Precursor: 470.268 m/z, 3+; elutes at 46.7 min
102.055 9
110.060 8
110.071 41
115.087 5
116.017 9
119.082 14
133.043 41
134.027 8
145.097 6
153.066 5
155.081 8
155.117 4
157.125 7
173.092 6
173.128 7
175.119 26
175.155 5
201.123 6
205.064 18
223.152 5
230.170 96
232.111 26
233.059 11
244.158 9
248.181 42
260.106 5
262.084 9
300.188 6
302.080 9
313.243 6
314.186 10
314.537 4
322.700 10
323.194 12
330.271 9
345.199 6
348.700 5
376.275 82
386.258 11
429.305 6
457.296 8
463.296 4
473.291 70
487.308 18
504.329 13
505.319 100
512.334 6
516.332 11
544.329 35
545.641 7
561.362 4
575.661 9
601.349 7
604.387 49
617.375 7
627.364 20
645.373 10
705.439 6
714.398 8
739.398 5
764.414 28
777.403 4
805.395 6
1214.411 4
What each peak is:
505.32 → y2+
230.17 → tag ion
376.28 → y1+
473.29 → b2+
604.39 → y3+
133.04 → immonium C(cam)
544.33 → b3+
764.41 → y4+
232.11 → internal C(cam)V-CO
627.36 → b4-H2O+
487.31 → y2-H2O+
323.19 → b4++
516.33 → a3+
645.37 → b4+
314.19 → b4-H2O++
244.16 → y2-H2O++
102.06 → immonium E
262.08 → internal TC(cam)
155.08 → internal AT-H2O
145.10 → internal AT-CO
173.09 → internal AT
805.40 → b5+
429.31 → internal K(tmt)A
260.11 → internal C(cam)V
Match: DK(tmt)ATC(cam)VEK(tmt) 99%
Calculated mass: 1407.7797 Da
Intensity explained: 64%
Bonds covered: 6 of 7
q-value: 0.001
Protein's organism: Bos taurus
Precursor neutral mass: 1407.782 Da
Stretches of unproven order: D1-K2

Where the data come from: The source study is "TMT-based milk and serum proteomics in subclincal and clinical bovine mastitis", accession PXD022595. The sample derives from Bos taurus. Recorded for this sample: material: serum. Digestion enzyme: trypsin. The instrument used was Q Exactive.